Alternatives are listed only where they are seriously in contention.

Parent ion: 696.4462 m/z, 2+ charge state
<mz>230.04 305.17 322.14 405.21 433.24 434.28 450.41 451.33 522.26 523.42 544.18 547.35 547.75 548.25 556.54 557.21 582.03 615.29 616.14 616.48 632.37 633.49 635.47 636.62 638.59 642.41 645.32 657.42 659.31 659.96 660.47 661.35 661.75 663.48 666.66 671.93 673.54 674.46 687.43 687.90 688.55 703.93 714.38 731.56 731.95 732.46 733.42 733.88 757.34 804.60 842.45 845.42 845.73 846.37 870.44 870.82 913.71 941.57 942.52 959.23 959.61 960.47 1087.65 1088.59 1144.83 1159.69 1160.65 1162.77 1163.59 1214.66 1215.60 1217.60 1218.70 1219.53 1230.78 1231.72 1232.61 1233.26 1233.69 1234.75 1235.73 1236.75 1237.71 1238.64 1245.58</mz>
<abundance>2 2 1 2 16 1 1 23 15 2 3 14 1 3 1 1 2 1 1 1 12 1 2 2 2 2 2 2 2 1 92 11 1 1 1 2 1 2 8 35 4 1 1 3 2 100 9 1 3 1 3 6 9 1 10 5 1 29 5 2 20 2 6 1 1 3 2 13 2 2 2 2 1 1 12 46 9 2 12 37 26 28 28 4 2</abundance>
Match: (+304.21)-QNLPLAK(+304.21) (0.99)
Mods: a TMTpro tag on the N-terminus and a TMTpro tag on K7 | Calculated mass: 1390.8793 Da | Error: -1.1 ppm | Matched intensity: 55% | Cleavages seen: 6 of 6 | Protein match: Alpha-galactosidase (KY5_0888, A0A291Q335) | Position in protein: 266-272 | Measured neutral mass: 1390.878 Da | Order not fixed by the main ion series: none
Fragment ions:
mz,ion
405.21,a1+
433.24,b1+
451.33,y1+
522.26,y2+
523.42,y2+ isotope
547.35,b2+
632.37,a3+
635.47,y3+
660.47,b3+
661.35,b3+ isotope
687.90,prec-H2O++
732.46,y4+
733.42,y4+ isotope
757.34,b4+
842.45,a5+
845.73,y5+
870.44,b5+
941.57,b6+
959.61,y6+
960.47,y6+ isotope

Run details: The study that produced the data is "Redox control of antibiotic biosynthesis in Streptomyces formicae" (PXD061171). The sample material stems from Streptomyces formicae. Sample details: material: whole-cell biomass; medium: SFM agar; time: 5 days growth. Enzyme used for proteolysis: trypsin. Instrument: Orbitrap Eclipse (fragmentation by CID). MS2 resolution: low (0.5 m/z tolerance).